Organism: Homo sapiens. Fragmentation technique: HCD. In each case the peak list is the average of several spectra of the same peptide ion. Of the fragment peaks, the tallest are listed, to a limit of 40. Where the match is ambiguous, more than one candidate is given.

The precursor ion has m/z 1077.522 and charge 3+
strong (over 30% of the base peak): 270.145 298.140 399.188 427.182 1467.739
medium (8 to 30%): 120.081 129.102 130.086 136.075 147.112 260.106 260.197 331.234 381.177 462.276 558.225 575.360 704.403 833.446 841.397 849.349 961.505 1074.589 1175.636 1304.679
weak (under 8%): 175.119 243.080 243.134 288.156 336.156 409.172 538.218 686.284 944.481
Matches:
- VLDNLTM[+15.9949]EKSDLEMQYETLQEELMALK	uncertain, 50%
- VLDNLTMEKSDLEM[+15.9949]QYETLQEELMALK	uncertain, 40%
Localization is not certain.
Taxon: Homo sapiens
Annotation under the best match:
y1	147.112
y2	260.197
y3	331.234
y4	462.276
y5	575.360
y6	704.403
y7	833.446
y8	961.505
y9	1074.589
y10	1175.636
y11	1304.679
y12	1467.739
y1-H2O	129.102
y1-NH3	130.086
y8-NH3	944.481
Y immonium	136.075